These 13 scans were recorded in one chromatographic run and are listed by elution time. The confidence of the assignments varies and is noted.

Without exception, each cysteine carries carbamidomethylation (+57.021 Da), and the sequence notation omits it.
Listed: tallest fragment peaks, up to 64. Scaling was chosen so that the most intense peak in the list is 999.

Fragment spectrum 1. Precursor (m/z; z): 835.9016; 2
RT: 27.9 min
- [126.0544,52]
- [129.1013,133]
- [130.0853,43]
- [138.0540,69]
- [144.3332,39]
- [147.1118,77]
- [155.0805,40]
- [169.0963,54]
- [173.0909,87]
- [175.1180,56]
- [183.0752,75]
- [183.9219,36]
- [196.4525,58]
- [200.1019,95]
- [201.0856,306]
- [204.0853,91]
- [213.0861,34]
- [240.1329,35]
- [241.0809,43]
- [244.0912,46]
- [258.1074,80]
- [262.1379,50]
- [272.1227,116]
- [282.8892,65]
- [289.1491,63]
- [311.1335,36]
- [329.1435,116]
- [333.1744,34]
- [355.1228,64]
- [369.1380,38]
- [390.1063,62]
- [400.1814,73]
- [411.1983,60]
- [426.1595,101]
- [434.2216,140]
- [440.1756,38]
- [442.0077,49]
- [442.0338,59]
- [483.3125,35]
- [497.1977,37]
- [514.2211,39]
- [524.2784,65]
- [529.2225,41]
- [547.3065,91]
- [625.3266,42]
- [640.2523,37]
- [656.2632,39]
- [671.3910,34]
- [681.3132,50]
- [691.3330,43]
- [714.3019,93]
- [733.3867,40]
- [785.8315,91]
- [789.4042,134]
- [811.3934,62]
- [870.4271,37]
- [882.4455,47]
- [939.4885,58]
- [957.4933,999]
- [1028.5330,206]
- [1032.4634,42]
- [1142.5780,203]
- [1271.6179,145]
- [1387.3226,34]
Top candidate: AEAQENAPAGGQLTADK - 99%
Molecular formula: C68H111N21O28
Bonds covered: 12 of 16
Precursor neutral mass: 1669.789 Da
Fragment matches: 147.1118 y1, 262.1379 y2, 333.1744 y3, 434.2216 y4, 547.3065 y5, 789.4042 y8, 957.4933 y10, 1028.5330 y11, 1142.5780 y12, 1271.6179 y13, 201.0856 b2, 272.1227 b3, 400.1814 b4, 529.2225 b5, 714.3019 b7, 129.1013 y1-H2O, 130.0853 y1-NH3, 939.4885 y10-H2O, 691.3330 y14-H2O++, 183.0752 b2-H2O, 173.0909 a2, 169.0963 internal-AP, 200.1019 internal-AQ, 240.1329 internal-APA, 244.0912 internal-EN, 258.1074 internal-QE, 311.1335 internal-EAQ-H2O, 329.1435 internal-EAQ, 411.1983 internal-PAGGQ, 524.2784 internal-PAGGQL

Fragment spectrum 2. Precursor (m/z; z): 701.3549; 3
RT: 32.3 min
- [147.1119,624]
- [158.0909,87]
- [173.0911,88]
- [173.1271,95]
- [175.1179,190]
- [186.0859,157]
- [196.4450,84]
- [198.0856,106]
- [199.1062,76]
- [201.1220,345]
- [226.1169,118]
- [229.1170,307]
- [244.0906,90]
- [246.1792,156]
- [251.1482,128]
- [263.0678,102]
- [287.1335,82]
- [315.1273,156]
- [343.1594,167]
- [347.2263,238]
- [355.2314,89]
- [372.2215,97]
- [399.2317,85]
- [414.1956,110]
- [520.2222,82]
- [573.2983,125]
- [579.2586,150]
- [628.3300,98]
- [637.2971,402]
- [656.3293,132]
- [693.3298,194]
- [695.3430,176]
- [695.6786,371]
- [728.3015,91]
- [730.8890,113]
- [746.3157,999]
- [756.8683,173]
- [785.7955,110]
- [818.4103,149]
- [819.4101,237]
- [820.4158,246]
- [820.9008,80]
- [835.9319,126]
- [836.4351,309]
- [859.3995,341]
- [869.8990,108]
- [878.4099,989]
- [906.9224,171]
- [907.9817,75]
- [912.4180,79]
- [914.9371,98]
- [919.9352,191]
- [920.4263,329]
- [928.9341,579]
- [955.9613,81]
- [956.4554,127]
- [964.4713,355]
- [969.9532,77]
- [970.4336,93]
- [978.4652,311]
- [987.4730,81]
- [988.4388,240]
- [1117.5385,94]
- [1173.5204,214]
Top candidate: RLEQENQSLREEQDTVK - 90%
Molecular formula: C85H144N28O34
Bonds covered: 7 of 16
Precursor neutral mass: 2101.043 Da
Fragment matches: 147.1119 y1, 246.1792 y2, 347.2263 y3, 399.2317 b3, 656.3293 b5, 756.8683 b12++, 820.9008 b13++, 878.4099 b14++, 928.9341 b15++, 978.4652 b16++, 987.4730 y8-NH3, 964.4713 y16-H2O++, 869.8990 b14-NH3++, 919.9352 b15-H2O++, 920.4263 b15-NH3++, 969.9532 b16-NH3++, 695.3430 parent-H2O+++, 695.6786 parent-NH3+++, 173.1271 internal-SL-CO, 201.1220 internal-SL, 244.0906 internal-EN
Probable second peptide in the scan: VENAELPEDEEK, charge 2, m/z 701.32; its peaks: 229.1170 b2, 343.1594 b3, 414.1956 b4, 520.2222 y4, 746.3157 y6, 859.3995 y7, 988.4388 y8, 1173.5204 y10

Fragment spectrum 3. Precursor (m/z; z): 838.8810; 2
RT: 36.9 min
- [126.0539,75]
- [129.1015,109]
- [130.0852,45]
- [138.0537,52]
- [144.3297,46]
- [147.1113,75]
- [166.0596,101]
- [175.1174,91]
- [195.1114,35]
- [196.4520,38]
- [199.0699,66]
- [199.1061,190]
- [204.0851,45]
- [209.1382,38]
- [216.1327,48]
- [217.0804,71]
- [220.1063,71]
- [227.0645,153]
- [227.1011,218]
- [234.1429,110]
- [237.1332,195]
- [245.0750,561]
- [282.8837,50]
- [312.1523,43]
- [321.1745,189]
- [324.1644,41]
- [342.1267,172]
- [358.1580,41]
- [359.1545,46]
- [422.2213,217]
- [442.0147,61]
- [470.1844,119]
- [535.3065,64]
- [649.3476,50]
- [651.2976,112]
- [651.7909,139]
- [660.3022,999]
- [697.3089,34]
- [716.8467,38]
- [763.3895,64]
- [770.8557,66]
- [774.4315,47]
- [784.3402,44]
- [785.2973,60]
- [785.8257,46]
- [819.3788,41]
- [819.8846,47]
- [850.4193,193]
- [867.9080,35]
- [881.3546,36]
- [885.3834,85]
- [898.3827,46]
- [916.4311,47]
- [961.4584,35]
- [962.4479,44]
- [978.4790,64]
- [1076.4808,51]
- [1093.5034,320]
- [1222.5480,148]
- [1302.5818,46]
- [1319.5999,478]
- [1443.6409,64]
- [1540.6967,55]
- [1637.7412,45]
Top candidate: EDIPEDQSNNITSSK - 99%
Molecular formula: C67H109N19O31
Bonds covered: 13 of 14
Precursor neutral mass: 1675.747 Da
Fragment matches: 147.1113 y1, 234.1429 y2, 321.1745 y3, 422.2213 y4, 535.3065 y5, 649.3476 y6, 763.3895 y7, 850.4193 y8, 978.4790 y9, 1093.5034 y10, 1222.5480 y11, 1319.5999 y12, 660.3022 y12++, 716.8467 y13++, 245.0750 b2, 358.1580 b3, 129.1015 y1-H2O, 130.0852 y1-NH3, 216.1327 y2-H2O, 961.4584 y9-NH3, 1076.4808 y10-NH3, 1302.5818 y12-NH3, 651.2976 y12-H2O++, 651.7909 y12-NH3++, 227.0645 b2-H2O, 217.0804 a2, 199.1061 internal-PE-CO, 227.1011 internal-PE, 342.1267 internal-PED, 470.1844 internal-PEDQ

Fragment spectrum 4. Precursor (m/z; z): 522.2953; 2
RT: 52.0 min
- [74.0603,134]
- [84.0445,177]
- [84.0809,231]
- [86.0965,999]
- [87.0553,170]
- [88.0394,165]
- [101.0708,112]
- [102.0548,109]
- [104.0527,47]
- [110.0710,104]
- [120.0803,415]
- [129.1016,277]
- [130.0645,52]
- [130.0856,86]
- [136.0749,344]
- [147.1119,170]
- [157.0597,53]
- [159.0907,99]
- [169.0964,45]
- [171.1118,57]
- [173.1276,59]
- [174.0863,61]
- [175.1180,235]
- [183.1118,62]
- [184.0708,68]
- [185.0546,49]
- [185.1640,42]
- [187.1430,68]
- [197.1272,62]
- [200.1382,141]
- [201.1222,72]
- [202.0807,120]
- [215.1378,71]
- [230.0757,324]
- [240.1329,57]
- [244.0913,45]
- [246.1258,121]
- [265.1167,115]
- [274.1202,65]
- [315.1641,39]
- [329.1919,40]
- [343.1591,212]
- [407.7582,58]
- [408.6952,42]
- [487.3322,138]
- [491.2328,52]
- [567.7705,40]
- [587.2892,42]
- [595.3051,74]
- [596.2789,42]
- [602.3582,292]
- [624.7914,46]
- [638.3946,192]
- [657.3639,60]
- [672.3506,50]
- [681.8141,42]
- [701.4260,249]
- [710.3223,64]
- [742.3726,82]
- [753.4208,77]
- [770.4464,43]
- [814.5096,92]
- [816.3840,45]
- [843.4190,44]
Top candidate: NDLVDALKR - 99%
Molecular formula: C44H78N14O15
Bonds covered: 5 of 8
Precursor neutral mass: 1042.576 Da
Fragment matches: 175.1180 y1, 487.3322 y4, 602.3582 y5, 701.4260 y6, 814.5096 y7, 407.7582 y7++, 230.0757 b2, 343.1591 b3, 87.0553 a1, 202.0807 a2, 315.1641 a3, 84.0809 immonium K-NH3, 86.0965 immonium L/I, 88.0394 immonium D

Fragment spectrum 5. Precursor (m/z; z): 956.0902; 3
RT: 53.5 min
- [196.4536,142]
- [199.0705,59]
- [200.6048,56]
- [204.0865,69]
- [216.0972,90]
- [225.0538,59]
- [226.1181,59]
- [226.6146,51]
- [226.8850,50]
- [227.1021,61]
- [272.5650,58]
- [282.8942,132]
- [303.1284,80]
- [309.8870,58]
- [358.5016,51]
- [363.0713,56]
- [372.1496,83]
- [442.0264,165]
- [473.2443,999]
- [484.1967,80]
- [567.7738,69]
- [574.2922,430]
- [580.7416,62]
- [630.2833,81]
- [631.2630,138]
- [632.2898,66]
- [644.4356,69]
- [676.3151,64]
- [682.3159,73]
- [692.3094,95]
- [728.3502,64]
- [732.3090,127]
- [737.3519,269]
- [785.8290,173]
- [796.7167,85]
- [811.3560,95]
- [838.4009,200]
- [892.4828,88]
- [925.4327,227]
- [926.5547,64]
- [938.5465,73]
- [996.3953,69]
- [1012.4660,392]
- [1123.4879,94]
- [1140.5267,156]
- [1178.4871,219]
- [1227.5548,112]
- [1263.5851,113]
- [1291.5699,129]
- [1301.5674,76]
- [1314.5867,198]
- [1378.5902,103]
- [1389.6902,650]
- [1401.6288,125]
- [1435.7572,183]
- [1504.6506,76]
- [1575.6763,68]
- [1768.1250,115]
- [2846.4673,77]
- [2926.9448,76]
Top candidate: TNMHFTSGSTGGLSSSSSQSSTYTPSNR - 99%
Molecular formula: C115H180N36O48S
Bonds covered: 17 of 27
Precursor neutral mass: 2865.249 Da
Fragment matches: 473.2443 y4, 574.2922 y5, 737.3519 y6, 838.4009 y7, 925.4327 y8, 1012.4660 y9, 1140.5267 y10, 1227.5548 y11, 1314.5867 y12, 1401.6288 y13, 1575.6763 y15, 216.0972 b2, 484.1967 b4, 631.2630 b5, 732.3090 b6, 1178.4871 b12, 1291.5699 b13, 1378.5902 b14, 1123.4879 y10-NH3, 692.3094 y13-H2O++, 199.0705 b2-NH3, 580.7416 b12-H2O++, 303.1284 internal-SSQ

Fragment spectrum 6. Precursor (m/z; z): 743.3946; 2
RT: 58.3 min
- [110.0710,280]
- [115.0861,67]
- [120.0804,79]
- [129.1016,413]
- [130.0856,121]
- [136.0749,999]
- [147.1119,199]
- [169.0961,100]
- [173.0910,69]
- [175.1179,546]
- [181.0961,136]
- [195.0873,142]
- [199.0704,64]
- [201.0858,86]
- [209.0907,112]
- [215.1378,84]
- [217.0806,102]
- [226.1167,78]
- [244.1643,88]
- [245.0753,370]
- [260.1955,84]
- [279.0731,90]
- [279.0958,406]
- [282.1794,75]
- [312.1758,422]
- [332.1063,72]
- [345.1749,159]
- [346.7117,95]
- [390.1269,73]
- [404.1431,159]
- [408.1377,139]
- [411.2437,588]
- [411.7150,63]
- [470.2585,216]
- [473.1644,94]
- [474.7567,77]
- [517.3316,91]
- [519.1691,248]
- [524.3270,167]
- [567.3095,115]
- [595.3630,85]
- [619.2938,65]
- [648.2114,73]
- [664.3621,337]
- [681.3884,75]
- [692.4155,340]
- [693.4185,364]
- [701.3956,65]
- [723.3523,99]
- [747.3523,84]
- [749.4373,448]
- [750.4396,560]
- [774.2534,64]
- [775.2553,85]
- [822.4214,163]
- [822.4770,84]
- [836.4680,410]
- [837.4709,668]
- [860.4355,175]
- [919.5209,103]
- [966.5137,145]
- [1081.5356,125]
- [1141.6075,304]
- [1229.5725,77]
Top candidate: KTDPAILQAMNQR - 90%
Molecular formula: C62H108N20O20S
Bonds covered: 5 of 12
Precursor neutral mass: 1484.775 Da
Fragment matches: 175.1179 y1, 619.2938 y5, 747.3523 y6, 860.4355 y7, 1141.6075 y10, 345.1749 b3
Probable second peptide in the scan: HGPNGFIVPPPPEK, charge 2, m/z 743.40; its peaks: 147.1119 y1, 195.0873 b2, 470.2585 y4, 567.3095 y5, 664.3621 y6, 723.3523 b7, 822.4214 b8

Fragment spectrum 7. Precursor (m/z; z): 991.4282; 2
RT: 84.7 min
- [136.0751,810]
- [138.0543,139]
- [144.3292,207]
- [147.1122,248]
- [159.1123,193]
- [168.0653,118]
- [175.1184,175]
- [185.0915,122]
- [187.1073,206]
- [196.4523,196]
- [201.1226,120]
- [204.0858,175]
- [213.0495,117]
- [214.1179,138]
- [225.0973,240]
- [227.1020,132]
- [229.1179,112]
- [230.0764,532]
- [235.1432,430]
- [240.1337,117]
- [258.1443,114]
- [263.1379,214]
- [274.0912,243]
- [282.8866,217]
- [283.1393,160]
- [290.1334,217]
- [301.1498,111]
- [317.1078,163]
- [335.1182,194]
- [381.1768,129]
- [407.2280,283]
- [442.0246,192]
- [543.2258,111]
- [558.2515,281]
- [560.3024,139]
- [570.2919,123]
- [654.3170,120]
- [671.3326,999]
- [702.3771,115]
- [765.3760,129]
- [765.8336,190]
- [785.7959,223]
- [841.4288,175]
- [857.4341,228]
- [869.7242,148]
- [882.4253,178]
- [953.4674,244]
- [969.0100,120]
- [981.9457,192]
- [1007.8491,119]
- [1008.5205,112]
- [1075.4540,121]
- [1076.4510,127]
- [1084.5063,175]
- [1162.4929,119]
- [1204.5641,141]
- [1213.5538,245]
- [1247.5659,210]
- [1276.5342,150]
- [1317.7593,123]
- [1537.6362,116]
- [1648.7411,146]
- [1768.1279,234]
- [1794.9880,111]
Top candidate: KQEGDLPNAMETM(ox)SVNDS - 90%
Molecular formula: C78H128N22O34S2
Bonds covered: 7 of 17
Precursor neutral mass: 1980.842 Da
Fragment matches: 335.1182 y3, 558.2515 b5, 671.3326 b6, 882.4253 b8, 953.4674 b9, 1084.5063 b10, 1213.5538 b11, 317.1078 y3-H2O, 240.1337 b2-NH3, 654.3170 b6-NH3, 765.8336 b14-H2O++, 283.1393 internal-PNA, 301.1498 internal-SVN, 543.2258 internal-PNAME

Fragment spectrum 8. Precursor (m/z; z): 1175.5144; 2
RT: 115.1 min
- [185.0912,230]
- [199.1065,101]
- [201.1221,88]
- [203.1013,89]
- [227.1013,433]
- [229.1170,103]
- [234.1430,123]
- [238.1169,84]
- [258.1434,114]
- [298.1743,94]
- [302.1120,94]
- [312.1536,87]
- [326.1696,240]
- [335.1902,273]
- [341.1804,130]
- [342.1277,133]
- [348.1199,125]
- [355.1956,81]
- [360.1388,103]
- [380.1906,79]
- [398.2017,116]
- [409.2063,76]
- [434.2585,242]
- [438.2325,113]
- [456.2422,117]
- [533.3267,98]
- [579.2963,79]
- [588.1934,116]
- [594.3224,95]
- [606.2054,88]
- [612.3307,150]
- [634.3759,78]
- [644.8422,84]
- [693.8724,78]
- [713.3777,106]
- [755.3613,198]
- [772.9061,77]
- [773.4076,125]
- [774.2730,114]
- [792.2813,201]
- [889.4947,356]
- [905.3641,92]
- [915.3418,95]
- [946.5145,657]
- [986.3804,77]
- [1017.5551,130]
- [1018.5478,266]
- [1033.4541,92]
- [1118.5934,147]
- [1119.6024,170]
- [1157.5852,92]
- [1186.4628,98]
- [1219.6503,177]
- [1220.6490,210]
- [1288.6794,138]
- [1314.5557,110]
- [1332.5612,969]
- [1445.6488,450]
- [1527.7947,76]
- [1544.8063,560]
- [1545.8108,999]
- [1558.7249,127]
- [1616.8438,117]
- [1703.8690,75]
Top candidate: EETMDWILPSDYDHAEAEAK - 90%
Molecular formula: C102H148N24O38S
Bonds covered: 7 of 19
Precursor neutral mass: 2349.014 Da
Fragment matches: 755.3613 y7, 1033.4541 y9, 1332.5612 y12, 1445.6488 y13, 1558.7249 y14, 360.1388 b3, 606.2054 b5, 792.2813 b6, 905.3641 b7, 201.1221 y2-NH3, 1314.5557 y12-H2O, 342.1277 b3-H2O, 588.1934 b5-H2O, 774.2730 b6-H2O, 298.1743 internal-LPS, 348.1199 internal-TMD

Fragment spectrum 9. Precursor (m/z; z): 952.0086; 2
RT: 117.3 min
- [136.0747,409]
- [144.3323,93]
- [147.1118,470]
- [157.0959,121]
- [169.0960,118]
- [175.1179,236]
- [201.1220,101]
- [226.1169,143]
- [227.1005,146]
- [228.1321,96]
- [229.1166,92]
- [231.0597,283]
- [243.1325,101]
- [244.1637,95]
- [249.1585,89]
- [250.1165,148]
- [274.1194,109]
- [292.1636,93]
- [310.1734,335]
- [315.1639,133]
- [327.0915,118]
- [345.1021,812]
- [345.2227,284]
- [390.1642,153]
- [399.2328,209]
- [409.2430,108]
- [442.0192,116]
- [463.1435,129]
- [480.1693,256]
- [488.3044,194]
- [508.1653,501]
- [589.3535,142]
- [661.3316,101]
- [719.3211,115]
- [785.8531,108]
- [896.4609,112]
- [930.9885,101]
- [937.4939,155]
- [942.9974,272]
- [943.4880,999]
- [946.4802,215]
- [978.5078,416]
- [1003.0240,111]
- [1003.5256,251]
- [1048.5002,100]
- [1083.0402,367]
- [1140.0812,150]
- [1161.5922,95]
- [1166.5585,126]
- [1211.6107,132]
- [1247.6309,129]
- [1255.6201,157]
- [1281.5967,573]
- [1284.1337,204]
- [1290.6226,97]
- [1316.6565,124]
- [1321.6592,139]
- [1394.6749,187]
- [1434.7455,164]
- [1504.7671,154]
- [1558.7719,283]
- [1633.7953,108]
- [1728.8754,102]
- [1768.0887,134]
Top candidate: RIESAVSQMQSVIELGR - 90%
Molecular formula: C79H139N25O27S
Bonds covered: 6 of 16
Precursor neutral mass: 1902.003 Da
Fragment matches: 175.1179 y1, 345.2227 y3, 1247.6309 y11, 1504.7671 y14, 1633.7953 y15, 399.2328 b3, 1316.6565 b12, 1558.7719 b14, 1728.8754 b16, 942.9974 parent-H2O++, 943.4880 parent-NH3++, 315.1639 internal-VSQ

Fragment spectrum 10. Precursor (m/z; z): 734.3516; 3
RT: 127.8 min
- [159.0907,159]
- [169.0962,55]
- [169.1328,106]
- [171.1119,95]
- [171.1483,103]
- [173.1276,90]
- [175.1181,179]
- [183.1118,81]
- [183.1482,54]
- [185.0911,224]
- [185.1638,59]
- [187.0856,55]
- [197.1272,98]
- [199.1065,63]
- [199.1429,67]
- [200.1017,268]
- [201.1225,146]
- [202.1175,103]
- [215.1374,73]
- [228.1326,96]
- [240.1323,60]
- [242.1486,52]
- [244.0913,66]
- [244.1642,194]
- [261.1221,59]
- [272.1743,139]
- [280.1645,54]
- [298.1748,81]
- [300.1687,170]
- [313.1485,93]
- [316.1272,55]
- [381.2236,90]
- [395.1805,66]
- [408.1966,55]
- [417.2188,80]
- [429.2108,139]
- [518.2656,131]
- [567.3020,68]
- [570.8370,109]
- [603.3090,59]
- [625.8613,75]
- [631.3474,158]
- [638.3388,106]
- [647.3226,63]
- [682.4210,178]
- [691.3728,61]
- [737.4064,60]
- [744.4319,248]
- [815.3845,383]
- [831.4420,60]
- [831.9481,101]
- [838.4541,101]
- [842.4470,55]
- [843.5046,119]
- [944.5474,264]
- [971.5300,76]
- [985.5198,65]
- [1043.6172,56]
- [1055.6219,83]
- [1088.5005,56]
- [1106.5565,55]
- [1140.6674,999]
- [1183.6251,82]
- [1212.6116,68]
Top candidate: LWEVQCDSPTFTVAWHPK - 99%
Molecular formula: C102H145N25O28S
Bonds covered: 10 of 17
Precursor neutral mass: 2200.033 Da
Fragment matches: 244.1642 y2, 381.2236 y3, 567.3020 y4, 638.3388 y5, 737.4064 y6, 838.4541 y7, 985.5198 y8, 1183.6251 y10, 300.1687 b2, 429.2108 b3, 272.1743 a2, 159.0907 immonium W

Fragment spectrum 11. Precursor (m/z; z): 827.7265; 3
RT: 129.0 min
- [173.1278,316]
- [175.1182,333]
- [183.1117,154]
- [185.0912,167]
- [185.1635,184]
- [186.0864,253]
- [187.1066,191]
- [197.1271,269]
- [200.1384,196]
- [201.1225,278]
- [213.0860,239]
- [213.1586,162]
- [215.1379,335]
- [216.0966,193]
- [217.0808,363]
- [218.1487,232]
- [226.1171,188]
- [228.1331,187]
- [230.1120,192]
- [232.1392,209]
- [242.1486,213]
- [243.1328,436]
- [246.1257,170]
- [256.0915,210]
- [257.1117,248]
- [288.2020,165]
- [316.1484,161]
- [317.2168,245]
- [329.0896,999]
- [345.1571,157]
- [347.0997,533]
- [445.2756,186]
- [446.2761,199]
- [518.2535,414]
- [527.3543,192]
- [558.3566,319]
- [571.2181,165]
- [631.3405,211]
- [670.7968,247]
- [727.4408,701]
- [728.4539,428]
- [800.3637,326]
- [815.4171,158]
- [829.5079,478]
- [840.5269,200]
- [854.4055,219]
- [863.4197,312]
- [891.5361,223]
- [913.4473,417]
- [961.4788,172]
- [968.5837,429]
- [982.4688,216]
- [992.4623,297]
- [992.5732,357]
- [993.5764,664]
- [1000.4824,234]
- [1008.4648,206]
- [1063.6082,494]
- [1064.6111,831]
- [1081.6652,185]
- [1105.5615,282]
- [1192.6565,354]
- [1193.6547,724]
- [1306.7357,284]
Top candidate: ATTHFNQLSM(ox)TQLETMINQEK - 90%
Molecular formula: C104H169N29O37S2
Bonds covered: 8 of 20
Precursor neutral mass: 2480.158 Da
Fragment matches: 518.2535 y4, 631.3405 y5, 863.4197 y7, 992.4623 y8, 1105.5615 y9, 800.3637 b7, 913.4473 b8, 1000.4824 b9, 982.4688 b17++

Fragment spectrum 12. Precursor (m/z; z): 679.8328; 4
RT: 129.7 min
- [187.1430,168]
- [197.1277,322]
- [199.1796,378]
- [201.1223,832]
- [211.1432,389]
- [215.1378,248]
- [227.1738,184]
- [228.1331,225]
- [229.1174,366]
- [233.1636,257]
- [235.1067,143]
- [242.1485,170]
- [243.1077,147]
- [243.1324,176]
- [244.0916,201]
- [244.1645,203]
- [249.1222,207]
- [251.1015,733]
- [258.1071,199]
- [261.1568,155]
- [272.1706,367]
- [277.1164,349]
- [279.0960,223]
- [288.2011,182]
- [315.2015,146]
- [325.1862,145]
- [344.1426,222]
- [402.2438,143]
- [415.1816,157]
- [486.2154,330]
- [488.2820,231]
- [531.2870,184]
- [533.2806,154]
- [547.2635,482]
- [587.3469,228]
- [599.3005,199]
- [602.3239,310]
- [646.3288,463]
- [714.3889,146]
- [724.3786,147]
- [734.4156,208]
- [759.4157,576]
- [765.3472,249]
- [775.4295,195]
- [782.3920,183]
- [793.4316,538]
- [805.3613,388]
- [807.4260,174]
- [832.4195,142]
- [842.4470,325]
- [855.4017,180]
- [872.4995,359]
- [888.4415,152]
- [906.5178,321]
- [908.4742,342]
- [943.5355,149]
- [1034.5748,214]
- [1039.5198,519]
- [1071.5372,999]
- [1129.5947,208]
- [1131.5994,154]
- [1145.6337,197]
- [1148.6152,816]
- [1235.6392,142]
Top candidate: DYYSGEILNVDFTKPTEAAAEINR - 90%
Molecular formula: C120H182N30O42
Bonds covered: 7 of 23
Precursor neutral mass: 2715.302 Da
Fragment matches: 402.2438 y3, 531.2870 y4, 602.3239 y5, 1071.5372 y10, 724.3786 y13++, 888.4415 y16++, 279.0960 b2, 251.1015 a2

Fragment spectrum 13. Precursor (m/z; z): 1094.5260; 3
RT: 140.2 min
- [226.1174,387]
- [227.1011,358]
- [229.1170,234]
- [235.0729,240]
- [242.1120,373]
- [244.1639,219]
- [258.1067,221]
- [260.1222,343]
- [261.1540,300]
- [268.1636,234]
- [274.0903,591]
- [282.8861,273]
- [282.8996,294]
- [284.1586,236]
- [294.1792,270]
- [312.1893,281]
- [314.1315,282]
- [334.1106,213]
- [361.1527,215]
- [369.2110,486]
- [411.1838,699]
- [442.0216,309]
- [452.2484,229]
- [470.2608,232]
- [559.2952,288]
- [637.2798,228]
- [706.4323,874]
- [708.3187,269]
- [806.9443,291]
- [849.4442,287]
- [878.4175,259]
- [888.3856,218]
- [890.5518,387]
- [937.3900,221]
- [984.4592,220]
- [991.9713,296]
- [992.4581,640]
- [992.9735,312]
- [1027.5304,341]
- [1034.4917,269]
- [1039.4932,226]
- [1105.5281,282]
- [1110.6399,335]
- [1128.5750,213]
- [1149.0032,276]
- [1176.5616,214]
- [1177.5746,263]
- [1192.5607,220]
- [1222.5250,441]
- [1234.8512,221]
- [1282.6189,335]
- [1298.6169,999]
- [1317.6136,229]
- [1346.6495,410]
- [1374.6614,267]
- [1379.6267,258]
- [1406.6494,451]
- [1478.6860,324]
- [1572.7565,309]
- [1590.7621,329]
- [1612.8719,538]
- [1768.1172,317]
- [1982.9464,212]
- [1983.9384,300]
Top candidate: TPIGTPAM(ox)NMATPTPGHLMSMTPEQLQAWR - 45%; alternatively TPIGTPAMNM(ox)ATPTPGHLMSMTPEQLQAWR - 40%
Same sequence; the site is what is uncertain.
Precursor neutral mass: 3280.556 Da
Fragment matches (first sequence): 1027.5304 y8, 1128.5750 y9, 1346.6495 y11, 1590.7621 y13, 1982.9464 y17, 991.9713 y17++, 1406.6494 y25++, 312.1893 b3, 369.2110 b4, 470.2608 b5, 1176.5616 b23++, 1572.7565 y13-H2O, 294.1792 b3-H2O, 452.2484 b5-H2O, 268.1636 internal-PIG, 1983.9384 y17 iso1

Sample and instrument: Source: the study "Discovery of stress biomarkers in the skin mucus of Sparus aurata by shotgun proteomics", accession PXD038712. Species: Sparus aurata. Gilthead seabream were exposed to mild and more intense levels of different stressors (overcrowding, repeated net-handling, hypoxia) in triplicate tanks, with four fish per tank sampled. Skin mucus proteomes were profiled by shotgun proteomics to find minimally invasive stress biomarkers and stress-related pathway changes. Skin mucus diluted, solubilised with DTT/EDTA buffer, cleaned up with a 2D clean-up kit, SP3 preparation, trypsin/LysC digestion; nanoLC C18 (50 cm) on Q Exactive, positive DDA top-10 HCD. Recorded for this sample: material: skin mucus; treatment: hypoxia. Enzyme: trypsin. For these measurements the instrument was Q Exactive.